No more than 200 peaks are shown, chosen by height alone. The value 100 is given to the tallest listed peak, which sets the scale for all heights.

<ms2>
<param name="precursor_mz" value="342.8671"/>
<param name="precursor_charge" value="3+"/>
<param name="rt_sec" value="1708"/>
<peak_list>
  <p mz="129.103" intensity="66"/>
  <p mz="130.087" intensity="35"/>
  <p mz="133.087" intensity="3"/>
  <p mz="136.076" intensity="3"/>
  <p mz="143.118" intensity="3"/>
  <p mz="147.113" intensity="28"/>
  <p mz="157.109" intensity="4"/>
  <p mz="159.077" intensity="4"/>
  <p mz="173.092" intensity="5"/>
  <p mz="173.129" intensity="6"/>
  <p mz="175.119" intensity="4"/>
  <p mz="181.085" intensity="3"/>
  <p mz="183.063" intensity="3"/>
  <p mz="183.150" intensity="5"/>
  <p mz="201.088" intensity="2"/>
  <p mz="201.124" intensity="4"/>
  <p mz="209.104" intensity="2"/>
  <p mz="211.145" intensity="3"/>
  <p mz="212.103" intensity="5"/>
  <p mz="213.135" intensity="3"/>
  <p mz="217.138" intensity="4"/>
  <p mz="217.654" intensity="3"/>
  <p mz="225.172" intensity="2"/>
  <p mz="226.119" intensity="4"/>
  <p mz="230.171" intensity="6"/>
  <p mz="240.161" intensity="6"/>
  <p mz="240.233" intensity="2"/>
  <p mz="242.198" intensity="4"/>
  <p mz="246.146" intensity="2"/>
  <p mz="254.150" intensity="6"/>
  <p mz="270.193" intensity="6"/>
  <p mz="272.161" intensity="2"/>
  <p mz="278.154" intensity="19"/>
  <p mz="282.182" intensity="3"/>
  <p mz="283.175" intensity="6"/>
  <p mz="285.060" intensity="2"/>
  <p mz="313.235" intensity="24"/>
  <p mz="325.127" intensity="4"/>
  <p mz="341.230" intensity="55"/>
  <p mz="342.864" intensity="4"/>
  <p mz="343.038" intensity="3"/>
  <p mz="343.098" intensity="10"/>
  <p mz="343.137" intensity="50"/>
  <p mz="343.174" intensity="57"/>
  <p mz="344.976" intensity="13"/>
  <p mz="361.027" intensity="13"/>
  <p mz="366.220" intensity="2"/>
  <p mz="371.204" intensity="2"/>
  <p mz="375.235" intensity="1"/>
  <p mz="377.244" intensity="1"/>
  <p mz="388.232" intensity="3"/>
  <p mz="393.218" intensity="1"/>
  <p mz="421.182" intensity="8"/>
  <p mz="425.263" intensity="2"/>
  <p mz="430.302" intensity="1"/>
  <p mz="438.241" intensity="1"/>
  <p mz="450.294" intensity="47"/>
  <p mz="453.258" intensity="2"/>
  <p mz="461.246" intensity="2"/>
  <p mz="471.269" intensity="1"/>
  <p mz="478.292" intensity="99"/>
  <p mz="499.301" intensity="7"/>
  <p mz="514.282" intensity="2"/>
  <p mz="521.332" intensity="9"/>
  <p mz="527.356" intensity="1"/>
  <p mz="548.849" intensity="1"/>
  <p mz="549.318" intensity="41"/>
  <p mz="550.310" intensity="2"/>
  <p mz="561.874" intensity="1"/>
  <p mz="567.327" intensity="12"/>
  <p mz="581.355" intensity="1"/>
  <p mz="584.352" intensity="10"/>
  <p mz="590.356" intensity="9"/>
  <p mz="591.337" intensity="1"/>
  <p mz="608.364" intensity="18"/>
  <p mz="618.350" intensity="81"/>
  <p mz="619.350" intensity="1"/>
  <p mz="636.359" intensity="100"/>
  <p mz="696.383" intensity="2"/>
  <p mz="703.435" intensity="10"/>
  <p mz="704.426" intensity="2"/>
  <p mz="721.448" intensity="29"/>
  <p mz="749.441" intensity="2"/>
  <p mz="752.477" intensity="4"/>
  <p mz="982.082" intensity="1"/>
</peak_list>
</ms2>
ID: RLAHASIMK
Certainty: almost certain
Molecular formula: C44H79N15O11S; Mass error: -0.9 ppm; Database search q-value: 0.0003; Source protein: Protein OSCP1 (OSCP1, Q8WVF1); Neutral mass: 1025.579 Da
Peaks accounted for: [(129.103, "y1-H2O+"), (130.087, "y1-NH3+"), (147.113, "y1+"), (159.077, "internal AS"), (173.129, "internal SI-CO"), (201.124, "internal SI"), (209.104, "internal AH"), (242.198, "a2+"), (254.150, "internal ASI-H2O"), (270.193, "b2+"), (272.161, "internal ASI"), (278.154, "y2+"), (313.235, "a3+"), (341.230, "b3+"), (366.220, "b7-H2O++"), (450.294, "a4+"), (461.246, "y4-NH3+"), (478.292, "b4+"), (608.364, "a6+"), (618.350, "b6-H2O+"), (619.350, "b6-H2O+ 13C"), (636.359, "b6+"), (721.448, "a7+"), (749.441, "b7+")]

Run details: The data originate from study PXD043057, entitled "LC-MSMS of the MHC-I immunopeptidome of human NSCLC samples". Sampled organism(s): Homo sapiens. The sample: material: lung tumor tissue; clinical group: non-small cell lung carcinoma; extract: MHC class I immunoprecipitation (W6/32), eluted peptides. Protease: none. Acquired on orbitrap.